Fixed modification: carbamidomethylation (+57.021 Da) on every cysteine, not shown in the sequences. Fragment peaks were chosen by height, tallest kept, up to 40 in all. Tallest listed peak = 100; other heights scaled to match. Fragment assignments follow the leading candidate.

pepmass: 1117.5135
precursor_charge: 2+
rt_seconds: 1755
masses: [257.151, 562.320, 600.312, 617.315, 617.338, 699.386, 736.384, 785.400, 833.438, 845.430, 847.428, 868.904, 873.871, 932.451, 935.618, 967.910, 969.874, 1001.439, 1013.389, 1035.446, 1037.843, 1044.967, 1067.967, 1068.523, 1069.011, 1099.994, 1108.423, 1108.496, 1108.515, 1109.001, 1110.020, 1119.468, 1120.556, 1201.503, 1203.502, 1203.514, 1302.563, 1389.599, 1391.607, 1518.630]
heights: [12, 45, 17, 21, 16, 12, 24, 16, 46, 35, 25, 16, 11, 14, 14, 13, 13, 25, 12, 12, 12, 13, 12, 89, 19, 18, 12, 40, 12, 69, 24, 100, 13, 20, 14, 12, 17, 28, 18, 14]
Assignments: prec-H3PO4^2 1068.523, prec-NH3^2 1109.001, y8 833.438, y5 562.320, prec-H2O^2 1108.496, b8 845.430, y13 1389.599, y7 736.384, b6 617.315, y11 1201.503, y12 1302.563, b9 932.451, y14 1518.630, y18^2 967.910, b11 1120.556, y20^2 1067.967, y16^2 873.871
Call: VSITSEVESTSNS[Phospho]PSSSSLQK
Confidence: 80%
Alternatives: VSITSEVESTS[Phospho]NSPSSSSLQK (confidence 15%)
Positional isomers that this scan does not fully resolve.

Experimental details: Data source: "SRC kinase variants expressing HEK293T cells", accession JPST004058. Taxonomy: Homo sapiens. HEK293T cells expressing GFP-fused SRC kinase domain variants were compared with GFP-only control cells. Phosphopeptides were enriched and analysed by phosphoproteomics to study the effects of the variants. Sample conditions: strain: HEK293T; material: cell lysate; extract: TiO2 phosphopeptide enrichment. Proteins were cut into peptides with trypsin.